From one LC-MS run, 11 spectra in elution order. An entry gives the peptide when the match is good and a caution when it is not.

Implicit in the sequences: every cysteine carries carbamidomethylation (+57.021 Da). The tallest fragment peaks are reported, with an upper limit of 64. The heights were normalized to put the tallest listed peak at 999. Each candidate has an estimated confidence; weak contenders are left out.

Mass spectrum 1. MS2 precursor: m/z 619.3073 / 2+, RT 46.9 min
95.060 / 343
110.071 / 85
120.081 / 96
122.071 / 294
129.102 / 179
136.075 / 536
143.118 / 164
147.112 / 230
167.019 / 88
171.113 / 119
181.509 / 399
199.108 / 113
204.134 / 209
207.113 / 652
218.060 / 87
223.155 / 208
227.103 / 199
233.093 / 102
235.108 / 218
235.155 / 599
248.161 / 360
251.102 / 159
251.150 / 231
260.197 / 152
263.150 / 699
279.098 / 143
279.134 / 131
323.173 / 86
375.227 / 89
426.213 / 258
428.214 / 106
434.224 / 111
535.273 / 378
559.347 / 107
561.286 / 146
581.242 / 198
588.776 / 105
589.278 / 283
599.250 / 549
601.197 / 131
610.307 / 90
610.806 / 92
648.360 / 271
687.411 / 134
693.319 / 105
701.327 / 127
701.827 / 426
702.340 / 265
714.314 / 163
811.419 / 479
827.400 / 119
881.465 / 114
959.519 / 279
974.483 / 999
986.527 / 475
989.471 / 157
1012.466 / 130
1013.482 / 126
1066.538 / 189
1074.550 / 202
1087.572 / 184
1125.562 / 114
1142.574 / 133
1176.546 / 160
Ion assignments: 129.102 y1-H2O+ | 136.075 immonium Y | 147.112 y1+ | 251.102 a2+ | 260.197 y2+ | 279.098 b2+ | 375.227 y3+ | 559.347 y5+ | 610.307 p-H2O++ | 610.806 p-H2O++ 13C | 687.411 y6+ | 959.519 y9+ | 1074.550 y10+
Shortlist: {"YDGSQQALDLK": "90%"}
Matched intensity: 16%
Bond coverage: 7 of 10
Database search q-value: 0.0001
Protein: Nuclear RNA export factor 1 (NXF1, Q9UBU9)
Position in protein: 220-230
Measured neutral mass: 1236.600 Da

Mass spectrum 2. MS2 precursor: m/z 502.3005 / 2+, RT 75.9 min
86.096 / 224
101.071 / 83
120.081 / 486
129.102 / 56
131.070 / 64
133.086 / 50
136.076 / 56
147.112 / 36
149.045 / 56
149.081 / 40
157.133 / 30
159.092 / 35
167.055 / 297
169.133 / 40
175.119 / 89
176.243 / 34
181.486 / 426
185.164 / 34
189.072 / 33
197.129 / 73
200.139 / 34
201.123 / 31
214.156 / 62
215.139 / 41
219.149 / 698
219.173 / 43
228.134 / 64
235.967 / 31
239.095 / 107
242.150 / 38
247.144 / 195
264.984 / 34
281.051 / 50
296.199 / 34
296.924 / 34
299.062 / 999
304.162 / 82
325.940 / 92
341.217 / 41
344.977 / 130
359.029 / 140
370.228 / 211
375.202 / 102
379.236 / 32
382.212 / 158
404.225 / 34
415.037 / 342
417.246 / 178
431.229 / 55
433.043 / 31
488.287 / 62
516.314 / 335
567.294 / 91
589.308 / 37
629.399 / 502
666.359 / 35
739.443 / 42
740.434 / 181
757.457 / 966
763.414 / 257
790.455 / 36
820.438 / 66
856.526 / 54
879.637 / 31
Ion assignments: 86.096 immonium L/I | 101.071 immonium Q | 120.081 immonium F | 129.102 y1-H2O+ | 147.112 y1+ | 200.139 a2+ | 228.134 b2+ | 375.202 b3+ | 488.287 b4+ | 516.314 y4+ | 629.399 y5+
Shortlist: {"NLFIQQIK": "90%"}
Matched intensity: 22%
Bond coverage: 4 of 7
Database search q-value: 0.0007
Protein: Cyclic AMP-dependent transcription factor ATF-3 (ATF3, P18847)
Position in protein: 168-175
Measured neutral mass: 1002.586 Da
Another precursor seems to contribute: AGIPVYAWK [z=2] - 242.150 b3+ | 567.294 y4+ | 666.359 y5+ | 763.414 y6+

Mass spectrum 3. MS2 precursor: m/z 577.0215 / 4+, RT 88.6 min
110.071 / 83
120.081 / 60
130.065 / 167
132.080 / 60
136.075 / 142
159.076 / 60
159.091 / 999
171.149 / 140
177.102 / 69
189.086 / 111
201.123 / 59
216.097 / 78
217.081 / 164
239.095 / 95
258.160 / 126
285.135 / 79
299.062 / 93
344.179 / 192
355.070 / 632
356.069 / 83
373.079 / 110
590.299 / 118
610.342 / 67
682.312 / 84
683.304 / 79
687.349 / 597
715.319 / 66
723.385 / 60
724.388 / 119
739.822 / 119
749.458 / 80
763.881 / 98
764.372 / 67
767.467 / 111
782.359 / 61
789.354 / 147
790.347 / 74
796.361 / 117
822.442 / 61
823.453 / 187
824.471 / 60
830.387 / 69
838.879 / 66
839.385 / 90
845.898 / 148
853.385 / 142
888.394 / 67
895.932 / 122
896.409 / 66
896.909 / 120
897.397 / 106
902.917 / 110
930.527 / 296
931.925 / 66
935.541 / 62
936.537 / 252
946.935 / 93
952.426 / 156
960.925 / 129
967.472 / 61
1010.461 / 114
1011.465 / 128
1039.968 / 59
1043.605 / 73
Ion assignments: 120.081 immonium F | 159.091 immonium W | 952.426 y15-NH3++ | 960.925 y15++ | 967.472 y8-H2O+ | 1010.461 y16++
Shortlist: {"DVAVDFTQEEWQQLDPEQK": "60%", "GSNMDFREPTEEERAQRPR": "15%"}
Measured neutral mass: 2304.057 Da
Another precursor seems to contribute: KPELVISYLPPGMASK [z=3] - 590.299 y6+ | 687.349 y7+ | 767.467 b7+ | 930.527 b8+

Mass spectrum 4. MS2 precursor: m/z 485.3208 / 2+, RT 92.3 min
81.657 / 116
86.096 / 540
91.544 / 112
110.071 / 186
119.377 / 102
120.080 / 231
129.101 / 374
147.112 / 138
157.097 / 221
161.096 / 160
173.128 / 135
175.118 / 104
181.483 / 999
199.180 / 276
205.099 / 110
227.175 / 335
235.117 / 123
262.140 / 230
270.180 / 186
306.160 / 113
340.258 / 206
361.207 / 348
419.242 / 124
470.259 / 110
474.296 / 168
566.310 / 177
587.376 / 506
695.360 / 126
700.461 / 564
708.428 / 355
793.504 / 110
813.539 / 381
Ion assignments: 86.096 immonium L/I | 129.101 a2+ | 147.112 y1+ | 157.097 b2+ | 199.180 int IL-CO | 227.175 int IL | 262.140 y2+ | 270.180 b3+ | 340.258 int ILL | 361.207 y3+ | 474.296 y4+ | 587.376 y5+ | 700.461 y6+ | 813.539 y7+
Shortlist: {"GVILLIVDK": "99%"}
Matched intensity: 56%
Bond coverage: 7 of 8
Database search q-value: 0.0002
Protein: Eukaryotic translation initiation factor 4 gamma 2 (EIF4G2, P78344)
Position in protein: 113-121
Measured neutral mass: 968.627 Da

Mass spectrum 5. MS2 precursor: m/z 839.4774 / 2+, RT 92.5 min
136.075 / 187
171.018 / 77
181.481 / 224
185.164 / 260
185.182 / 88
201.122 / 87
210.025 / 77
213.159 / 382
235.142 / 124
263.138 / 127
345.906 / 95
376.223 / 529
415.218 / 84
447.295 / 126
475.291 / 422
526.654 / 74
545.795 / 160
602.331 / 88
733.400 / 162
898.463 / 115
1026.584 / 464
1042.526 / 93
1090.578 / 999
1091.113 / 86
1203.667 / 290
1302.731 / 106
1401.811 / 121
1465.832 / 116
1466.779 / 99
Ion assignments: 136.075 immonium Y | 185.164 a2+ | 213.159 b2+ | 235.142 int YV-CO | 263.138 int YV | 376.223 b3+ | 447.295 a4+ | 475.291 b4+ | 545.795 y9++ | 602.331 y10++ | 733.400 y6+ | 1026.584 y9-CH4SO+ | 1090.578 y9+ | 1203.667 y10+ | 1302.731 y11+
Shortlist: {"VIYVLPM(ox)LTIKEDK": "90%"}
Matched intensity: 76%
Bond coverage: 5 of 13
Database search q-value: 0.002
Protein: Leucine--tRNA ligase, cytoplasmic (LARS1, Q9P2J5)
Position in protein: 371-384
Measured neutral mass: 1676.940 Da

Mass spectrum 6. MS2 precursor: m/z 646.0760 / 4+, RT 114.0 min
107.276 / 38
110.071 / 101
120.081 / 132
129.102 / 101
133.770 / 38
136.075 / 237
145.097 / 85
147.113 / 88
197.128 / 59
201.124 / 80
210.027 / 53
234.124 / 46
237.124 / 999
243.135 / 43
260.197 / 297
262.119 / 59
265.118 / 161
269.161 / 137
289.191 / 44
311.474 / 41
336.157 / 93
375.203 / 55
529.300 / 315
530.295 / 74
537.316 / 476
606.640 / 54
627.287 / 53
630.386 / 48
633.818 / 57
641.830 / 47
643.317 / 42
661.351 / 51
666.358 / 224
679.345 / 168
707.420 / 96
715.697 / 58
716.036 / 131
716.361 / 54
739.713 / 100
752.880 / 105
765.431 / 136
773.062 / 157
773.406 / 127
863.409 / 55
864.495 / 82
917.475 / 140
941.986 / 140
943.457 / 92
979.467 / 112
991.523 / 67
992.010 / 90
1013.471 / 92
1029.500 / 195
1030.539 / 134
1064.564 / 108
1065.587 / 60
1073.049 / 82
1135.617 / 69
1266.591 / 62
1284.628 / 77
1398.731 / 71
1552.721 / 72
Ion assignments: 110.071 immonium H | 120.081 immonium F | 129.102 y1-H2O+ | 136.075 immonium Y | 147.113 y1+ | 237.124 a2+ | 243.135 int LE | 260.197 y2+ | 265.118 b2+ | 336.157 int YTA | 529.300 y5+ | 641.830 y12++ | 661.351 y18+++ | 666.358 y6+ | 715.697 y19+++ | 716.036 y19+++ 13C | 765.431 y7+ | 773.062 y21+++ | 864.495 y8+ | 941.986 y17++ | 991.523 y18++ | 1064.564 y10+ | 1073.049 y19++ | 1135.617 y11+
Shortlist: {"TYTAYVDLEKDFAAEVVHPGDLK": "99%"}
Matched intensity: 53%
Bond coverage: 13 of 22
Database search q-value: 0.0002
Protein: Tyrosine--tRNA ligase, cytoplasmic (YARS1, P54577)
Position in protein: 288-310
Measured neutral mass: 2580.275 Da
Another precursor seems to contribute: DNHLLGTFDLTGIPPAPR [z=3] - 537.316 y5+ | 707.420 y7+ | 1013.471 b9+ | 1284.628 b12+

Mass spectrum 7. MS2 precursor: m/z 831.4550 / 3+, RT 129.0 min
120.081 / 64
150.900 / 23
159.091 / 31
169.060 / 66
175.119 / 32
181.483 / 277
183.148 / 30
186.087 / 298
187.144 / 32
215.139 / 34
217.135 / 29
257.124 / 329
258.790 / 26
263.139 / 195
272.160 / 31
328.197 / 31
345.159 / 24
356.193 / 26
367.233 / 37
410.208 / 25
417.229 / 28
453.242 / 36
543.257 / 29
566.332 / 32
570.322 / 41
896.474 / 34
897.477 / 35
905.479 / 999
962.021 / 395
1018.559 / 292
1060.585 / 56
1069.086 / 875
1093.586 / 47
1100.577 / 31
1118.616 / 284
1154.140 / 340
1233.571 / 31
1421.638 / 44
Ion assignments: 120.081 immonium F | 169.060 b2-NH3+ | 175.119 y1+ | 186.087 b2+ | 187.144 int TL-CO | 215.139 int TL | 257.124 b3+ | 272.160 int AVT | 328.197 a4+ | 356.193 b4+ | 570.322 b6+ | 896.474 y16-H2O++ | 905.479 y16++ | 962.021 y17++ | 1018.559 y18++ | 1060.585 y19-NH3++ | 1069.086 y19++ | 1100.577 y10-NH3+ | 1118.616 y20++ | 1154.140 y21++
Shortlist: {"GQAVTLLPFFTSLTGGSLEELRR": "90%"}
Matched intensity: 81%
Bond coverage: 7 of 22
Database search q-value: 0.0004
Protein: DNA-dependent protein kinase catalytic subunit (PRKDC, P78527)
Position in protein: 1690-1712
Measured neutral mass: 2491.343 Da

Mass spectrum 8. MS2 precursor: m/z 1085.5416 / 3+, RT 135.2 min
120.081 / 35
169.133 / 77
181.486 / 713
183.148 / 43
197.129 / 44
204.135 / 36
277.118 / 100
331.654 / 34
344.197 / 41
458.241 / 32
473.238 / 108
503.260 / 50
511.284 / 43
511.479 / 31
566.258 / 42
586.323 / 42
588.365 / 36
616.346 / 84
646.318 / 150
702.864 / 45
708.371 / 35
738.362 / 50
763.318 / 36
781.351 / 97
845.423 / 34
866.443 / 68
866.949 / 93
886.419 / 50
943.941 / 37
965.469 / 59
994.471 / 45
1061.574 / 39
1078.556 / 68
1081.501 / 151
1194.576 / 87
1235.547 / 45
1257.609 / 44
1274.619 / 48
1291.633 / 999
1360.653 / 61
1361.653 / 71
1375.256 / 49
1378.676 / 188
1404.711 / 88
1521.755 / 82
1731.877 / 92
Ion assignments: 120.081 immonium F | 169.133 int PV-CO | 197.129 int PV | 204.135 y2+ | 277.118 int FE | 344.197 int PVF | 473.238 int PVFE | 503.260 b5+ | 511.284 int PLSNV | 566.258 y5+ | 586.323 int PVFEI | 616.346 b6+ | 646.318 y12++ | 702.864 y13++ | 781.351 y7+ | 965.469 b9+ | 994.471 y9+ | 1078.556 b10+ | 1081.501 y10+ | 1194.576 y11+ | 1274.619 y12-NH3+ | 1291.633 y12+ | 1360.653 b13-H2O+ | 1361.653 b13-NH3+ | 1378.676 b13+ | 1404.711 y13+
Shortlist: {"FGGQLLSFDIGDQPVFEIPLSNVSQCTTGK": "90%"}
Matched intensity: 64%
Bond coverage: 13 of 29
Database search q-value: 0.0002
Protein: FACT complex subunit SSRP1 (SSRP1, Q08945)
Position in protein: 114-143
Measured neutral mass: 3253.603 Da

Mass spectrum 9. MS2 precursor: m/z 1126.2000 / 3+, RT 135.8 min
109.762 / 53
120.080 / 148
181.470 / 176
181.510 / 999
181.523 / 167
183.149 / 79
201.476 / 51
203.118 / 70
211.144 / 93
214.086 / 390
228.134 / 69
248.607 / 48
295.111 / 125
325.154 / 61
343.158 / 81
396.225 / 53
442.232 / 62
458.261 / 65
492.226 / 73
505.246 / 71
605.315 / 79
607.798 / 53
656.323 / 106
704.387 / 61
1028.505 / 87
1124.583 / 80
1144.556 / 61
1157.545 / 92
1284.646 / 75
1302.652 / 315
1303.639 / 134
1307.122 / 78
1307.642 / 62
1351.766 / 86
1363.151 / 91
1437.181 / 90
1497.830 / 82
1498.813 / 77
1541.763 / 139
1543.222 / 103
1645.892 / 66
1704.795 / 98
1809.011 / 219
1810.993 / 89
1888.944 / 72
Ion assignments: 120.080 immonium F | 295.111 b2+ | 492.226 y4+ | 505.246 b4+ | 605.315 y5+ | 656.323 int PIMQW | 704.387 y6+ | 1157.545 y19++ | 1284.646 y11-H2O+ | 1302.652 y11+ | 1307.122 y21++ | 1541.763 y25++ | 1704.795 y14+ | 1888.944 y16+
Shortlist: {"FM(ox)PIMQWLYFDALECLPEDKEVLTEDK": "90%"}
Matched intensity: 28%
Bond coverage: 10 of 26
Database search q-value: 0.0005
Protein: Ubiquitin-like modifier-activating enzyme 1 (UBA1, P22314)
Position in protein: 417-443
Measured neutral mass: 3375.578 Da

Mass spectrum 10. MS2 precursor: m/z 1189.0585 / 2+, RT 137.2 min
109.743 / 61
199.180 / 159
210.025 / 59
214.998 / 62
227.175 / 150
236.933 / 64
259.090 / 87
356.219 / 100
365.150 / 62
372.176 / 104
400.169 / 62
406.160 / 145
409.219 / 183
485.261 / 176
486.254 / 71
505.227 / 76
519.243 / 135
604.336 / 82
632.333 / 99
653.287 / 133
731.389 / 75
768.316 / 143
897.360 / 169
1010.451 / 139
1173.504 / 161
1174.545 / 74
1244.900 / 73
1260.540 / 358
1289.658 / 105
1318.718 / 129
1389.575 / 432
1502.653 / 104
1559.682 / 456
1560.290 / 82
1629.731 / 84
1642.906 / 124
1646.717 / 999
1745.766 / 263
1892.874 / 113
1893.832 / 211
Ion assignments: 199.180 a2+ | 227.175 b2+ | 259.090 int EE | 356.219 b3+ | 372.176 int IEE | 406.160 int EEF | 409.219 y3+ | 485.261 b4+ | 505.227 int EEFV | 519.243 int IEEF | 604.336 a5+ | 632.333 b5+ | 653.287 y5+ | 731.389 b6+ | 768.316 y6+ | 897.360 y7+ | 1010.451 y8+ | 1173.504 y9+ | 1260.540 y10+ | 1389.575 y11+ | 1502.653 y12+ | 1559.682 y13+ | 1646.717 y14+ | 1745.766 y15+ | 1892.874 y16+
Shortlist: {"IIEEFVSGLESYIEDEDSFR": "99%"}
Matched intensity: 79%
Bond coverage: 15 of 19
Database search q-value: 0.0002
Protein: Fanconi anemia group D2 protein (FANCD2, Q9BXW9)
Position in protein: 92-111
Measured neutral mass: 2376.102 Da

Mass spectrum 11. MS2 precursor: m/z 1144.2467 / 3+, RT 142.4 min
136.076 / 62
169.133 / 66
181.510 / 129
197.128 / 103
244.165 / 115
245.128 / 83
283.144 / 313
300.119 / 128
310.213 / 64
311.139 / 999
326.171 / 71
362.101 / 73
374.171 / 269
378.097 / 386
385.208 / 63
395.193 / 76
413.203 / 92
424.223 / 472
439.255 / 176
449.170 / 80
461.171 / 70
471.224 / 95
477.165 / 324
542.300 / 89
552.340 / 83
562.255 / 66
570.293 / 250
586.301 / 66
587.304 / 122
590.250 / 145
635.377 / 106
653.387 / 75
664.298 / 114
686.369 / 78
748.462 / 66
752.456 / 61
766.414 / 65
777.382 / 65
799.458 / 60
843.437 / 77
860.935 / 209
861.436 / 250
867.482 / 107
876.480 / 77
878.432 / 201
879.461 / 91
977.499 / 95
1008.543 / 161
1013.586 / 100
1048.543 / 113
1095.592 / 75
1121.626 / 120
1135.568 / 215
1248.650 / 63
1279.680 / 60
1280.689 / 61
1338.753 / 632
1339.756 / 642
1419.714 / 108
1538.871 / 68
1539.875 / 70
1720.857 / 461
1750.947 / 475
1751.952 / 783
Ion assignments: 310.213 int VLP | 326.171 int EPV | 374.171 int PFE | 378.097 b3+ | 439.255 int PVIE | 449.170 a4+ | 471.224 int PFEP | 477.165 b4+ | 552.340 int PVIEI | 562.255 a5+ | 570.293 int PFEPV | 586.301 int PGFGNL | 590.250 b5+ | 635.377 int PVPVIE | 664.298 y5+ | 777.382 y6+ | 860.935 y16++ | 861.436 y16++ 13C | 878.432 y7+ | 977.499 y8+ | 1048.543 y9+ | 1135.568 y10+ | 1248.650 y11+ | 1419.714 y13+ | 1720.857 y16+
Shortlist: {"DDM(ox)VLPFEPVPVIEIPGFGNLSAVTICDELK": "90%"}
Matched intensity: 37%
Bond coverage: 12 of 30
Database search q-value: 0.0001
Protein: Leucine--tRNA ligase, cytoplasmic (LARS1, Q9P2J5)
Position in protein: 420-450
Measured neutral mass: 3429.718 Da
Another precursor seems to contribute: YFILPDSLPLDTLLVDVEPK [z=2] - 244.165 y2+ | 311.139 b2+ | 424.223 b3+ | 587.304 y5+ | 686.369 y6+ | 799.458 y7+ | 1013.586 y9+ | 1338.753 y12+ | 1538.871 y14+ | 1750.947 y16+

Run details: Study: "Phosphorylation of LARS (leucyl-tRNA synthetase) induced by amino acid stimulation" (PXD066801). The sample was taken from Homo sapiens. enzyme=trypsin. Instrument of acquisition: Orbitrap Eclipse.